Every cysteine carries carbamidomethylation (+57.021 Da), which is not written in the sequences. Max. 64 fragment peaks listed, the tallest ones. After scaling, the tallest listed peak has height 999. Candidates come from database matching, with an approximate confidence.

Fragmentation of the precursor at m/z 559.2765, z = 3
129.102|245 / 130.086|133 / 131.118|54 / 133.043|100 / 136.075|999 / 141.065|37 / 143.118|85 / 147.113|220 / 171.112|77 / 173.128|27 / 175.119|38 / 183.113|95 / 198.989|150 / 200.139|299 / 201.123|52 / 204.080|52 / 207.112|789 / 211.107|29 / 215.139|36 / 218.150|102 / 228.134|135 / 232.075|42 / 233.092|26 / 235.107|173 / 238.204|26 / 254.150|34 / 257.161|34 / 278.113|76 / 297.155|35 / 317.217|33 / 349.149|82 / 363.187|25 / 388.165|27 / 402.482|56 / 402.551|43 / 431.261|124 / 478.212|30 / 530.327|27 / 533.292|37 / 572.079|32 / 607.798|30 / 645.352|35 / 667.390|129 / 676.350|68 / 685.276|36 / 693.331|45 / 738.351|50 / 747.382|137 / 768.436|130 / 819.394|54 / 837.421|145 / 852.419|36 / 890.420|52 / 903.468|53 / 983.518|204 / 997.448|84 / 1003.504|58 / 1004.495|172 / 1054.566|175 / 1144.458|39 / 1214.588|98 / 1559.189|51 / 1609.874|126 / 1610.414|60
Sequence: AYNLCASQTHVNVAK - confident
Intensity explained: 68%
Bonds covered: 12 of 14
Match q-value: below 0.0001
Species: Schistosoma mansoni
Observed mass: 1674.808 Da
Fragment ions: 129.102 is y1-H2O, 130.086 is y1-NH3, 133.043 is C(cam) immonium, 136.075 is Y immonium, 143.118 is internal VA-CO, 147.113 is y1, 171.112 is internal VA, 200.139 is y2-H2O, 201.123 is y2-NH3, 204.080 is internal CA-CO, 207.112 is a2, 218.150 is y2, 228.134 is internal NL, 232.075 is internal CA, 235.107 is b2, 278.113 is internal YN, 317.217 is y3, 349.149 is b3, 388.165 is internal NLC, 431.261 is y4, 530.327 is y5, 607.798 is y11++, 667.390 is y6, 768.436 is y7, 983.518 is y9, 1054.566 is y10, 1214.588 is y11

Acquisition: Material from Schistosoma mansoni was analysed. Sample details: material: esophageal fragment of adult worm; time: adult, 45 days after mouse infection. Digestion of the proteins employed trypsin. The spectra were recorded on Q Exactive HF.